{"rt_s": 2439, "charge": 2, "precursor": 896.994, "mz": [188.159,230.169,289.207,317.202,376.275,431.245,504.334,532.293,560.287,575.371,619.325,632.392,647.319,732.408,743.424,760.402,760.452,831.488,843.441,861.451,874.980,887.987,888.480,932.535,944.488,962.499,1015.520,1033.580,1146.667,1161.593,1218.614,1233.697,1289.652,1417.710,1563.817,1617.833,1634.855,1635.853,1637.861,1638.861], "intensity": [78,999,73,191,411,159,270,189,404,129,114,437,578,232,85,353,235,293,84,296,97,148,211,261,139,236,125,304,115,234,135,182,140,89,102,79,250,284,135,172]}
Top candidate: [+229.1629]-SNESITTAQGAQK[+229.1629] (confidence 99%)
Modified residues: a TMT 6/10/11-plex tag on the N-terminus and a TMT 6/10/11-plex tag on K13
Matched intensity: 87%
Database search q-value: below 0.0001
Protein's organism: Drosophila melanogaster
Ions assigned: 376.275 -> y1; 504.334 -> y2; 575.371 -> y3; 632.392 -> y4; 760.452 -> y5; 831.488 -> y6; 932.535 -> y7; 1033.580 -> y8; 1146.667 -> y9; 1233.697 -> y10; 317.202 -> b1; 431.245 -> b2; 560.287 -> b3; 647.319 -> b4; 760.402 -> b5; 861.451 -> b6; 962.499 -> b7; 1161.593 -> b9; 1218.614 -> b10; 1289.652 -> b11; 1417.710 -> b12; 743.424 -> y5-NH3; 843.441 -> b6-H2O; 944.488 -> b7-H2O; 1015.520 -> b8-H2O; 289.207 -> a1; 532.293 -> a3; 619.325 -> a4; 732.408 -> a5; 887.987 -> prec-H2O(2+); 888.480 -> prec-NH3(2+); 230.169 -> intact tag

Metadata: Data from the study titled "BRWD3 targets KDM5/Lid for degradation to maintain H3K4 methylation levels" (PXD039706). Species of origin: Drosophila melanogaster. Sample conditions: material: embryos; time: 18-24 h after egg laying; extract: anti-HA immunoprecipitation; mixed conditions: BRWD3-HA IP and Oregon-R control IP, 3 replicates each. Digest: trypsin. Spectra from Orbitrap Fusion, fragmentation method HCD.